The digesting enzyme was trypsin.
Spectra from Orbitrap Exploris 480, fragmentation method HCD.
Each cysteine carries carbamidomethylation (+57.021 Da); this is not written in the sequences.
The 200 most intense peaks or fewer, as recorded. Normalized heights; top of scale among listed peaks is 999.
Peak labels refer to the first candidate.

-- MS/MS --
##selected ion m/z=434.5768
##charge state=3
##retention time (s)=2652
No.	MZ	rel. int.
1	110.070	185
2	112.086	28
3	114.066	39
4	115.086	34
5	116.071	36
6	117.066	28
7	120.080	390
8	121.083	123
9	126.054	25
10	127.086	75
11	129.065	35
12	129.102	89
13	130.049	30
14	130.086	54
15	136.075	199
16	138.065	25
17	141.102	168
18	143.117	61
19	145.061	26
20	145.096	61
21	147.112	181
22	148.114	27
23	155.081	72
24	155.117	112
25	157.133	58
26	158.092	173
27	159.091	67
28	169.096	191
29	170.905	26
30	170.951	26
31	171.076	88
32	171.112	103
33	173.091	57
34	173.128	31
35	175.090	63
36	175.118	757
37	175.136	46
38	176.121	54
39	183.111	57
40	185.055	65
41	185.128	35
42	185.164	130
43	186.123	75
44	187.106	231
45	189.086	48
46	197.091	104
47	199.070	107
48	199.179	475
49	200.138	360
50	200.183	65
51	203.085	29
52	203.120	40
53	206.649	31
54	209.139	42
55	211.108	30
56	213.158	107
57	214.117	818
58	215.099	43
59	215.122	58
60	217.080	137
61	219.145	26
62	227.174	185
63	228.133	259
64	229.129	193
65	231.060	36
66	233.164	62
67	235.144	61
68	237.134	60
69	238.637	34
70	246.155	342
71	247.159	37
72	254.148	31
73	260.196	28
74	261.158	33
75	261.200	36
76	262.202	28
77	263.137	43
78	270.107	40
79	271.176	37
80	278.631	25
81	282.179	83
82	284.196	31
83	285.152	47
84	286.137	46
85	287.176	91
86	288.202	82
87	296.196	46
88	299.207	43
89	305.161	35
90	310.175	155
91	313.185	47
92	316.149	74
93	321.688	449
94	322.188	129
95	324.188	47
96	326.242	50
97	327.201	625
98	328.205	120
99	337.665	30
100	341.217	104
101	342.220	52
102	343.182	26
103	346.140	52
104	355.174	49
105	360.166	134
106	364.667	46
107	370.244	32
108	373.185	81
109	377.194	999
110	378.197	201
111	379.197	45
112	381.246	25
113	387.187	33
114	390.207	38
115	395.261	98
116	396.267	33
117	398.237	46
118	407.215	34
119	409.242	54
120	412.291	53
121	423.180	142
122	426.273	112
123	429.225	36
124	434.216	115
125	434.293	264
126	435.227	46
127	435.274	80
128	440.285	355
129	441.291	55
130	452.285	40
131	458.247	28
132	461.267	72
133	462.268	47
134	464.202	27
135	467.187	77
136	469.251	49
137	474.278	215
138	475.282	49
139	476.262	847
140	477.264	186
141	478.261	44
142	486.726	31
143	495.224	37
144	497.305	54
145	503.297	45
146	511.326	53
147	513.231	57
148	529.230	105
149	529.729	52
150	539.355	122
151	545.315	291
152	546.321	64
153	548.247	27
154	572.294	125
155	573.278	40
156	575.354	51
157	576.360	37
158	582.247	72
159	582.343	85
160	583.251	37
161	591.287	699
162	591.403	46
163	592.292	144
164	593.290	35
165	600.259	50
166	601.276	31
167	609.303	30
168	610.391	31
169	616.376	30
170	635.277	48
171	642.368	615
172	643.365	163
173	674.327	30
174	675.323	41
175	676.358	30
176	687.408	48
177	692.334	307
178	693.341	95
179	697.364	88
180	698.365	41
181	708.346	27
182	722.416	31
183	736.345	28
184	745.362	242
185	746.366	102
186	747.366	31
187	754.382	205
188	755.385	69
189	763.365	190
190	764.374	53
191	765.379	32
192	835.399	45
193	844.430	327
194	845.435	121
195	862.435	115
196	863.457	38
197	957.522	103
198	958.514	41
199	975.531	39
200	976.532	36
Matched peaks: y1 +R at 175.118, y2 +A at 246.155, y3 +M at 377.194, y4 +V at 476.262, y4²⁺ at 238.637, y5 +D at 591.287, y6 +T at 692.334, y7 +A at 763.365, y8 +V at 862.435, y9 +I at 975.531, b2 +VN at 214.117, b3 +I at 327.201, b4 +I at 440.285, b5 +V at 539.355, b6 +A at 610.391, y1-NH3 at 158.092, y2-NH3 at 229.129, y3-NH3 at 360.166, y5-H2O at 573.278, y6-H2O at 674.327, y6-H2O²⁺ at 337.665, y7-H2O at 745.362, y7-H2O²⁺ at 373.185, y8-H2O at 844.430, y9-H2O at 957.522, b2-NH3 at 197.091, b3-NH3 at 310.175, a2 at 186.123, a3 at 299.207, a4 at 412.291, internal-VA-CO at 143.117, internal-AT-CO at 145.096, internal-AT-H2O at 155.081, internal-VA at 171.112, internal-AT at 173.091, internal-MA-CO at 175.090, internal-IV-CO at 185.164, internal-DV-CO at 187.106, internal-TD-CO at 189.086, internal-TD-H2O at 199.070, internal-II-CO at 199.179, internal-NI-CO at 200.138, internal-MA at 203.085, internal-IV at 213.158, internal-DV at 215.099, internal-TD at 217.080, internal-II at 227.174, internal-NI at 228.133, internal-IVA at 284.196, internal-TDV at 316.149, internal-IIV at 326.242, internal-NII at 341.217, internal-DVM at 346.140, internal-VATD at 387.187, immonium R-NH3 at 112.086, y1 13C at 176.121, internal-II-CO 13C at 200.183, b2 13C at 215.122, y2 13C at 247.159, b3 13C at 328.205, internal-NII 13C at 342.220, y3 13C at 378.197, y3 13C2 at 379.197, b4 13C at 441.291, y4 13C at 477.264, y5 13C at 592.292, y5 13C2 at 593.290, y6 13C at 693.341, y7-H2O 13C at 746.366, y7-H2O 13C2 at 747.366, y7 13C at 764.374, y7 13C2 at 765.379, y8-H2O 13C at 845.435, y9 13C at 976.532
Plausible peptides:
#1 VNIIVATDVMAR 0.99
Theoretical neutral mass: 1300.7173 Da
Intensity explained: 57%
Backbone bonds with an ion: 10 of 11
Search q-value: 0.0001
Stretches of unproven order: V1-N2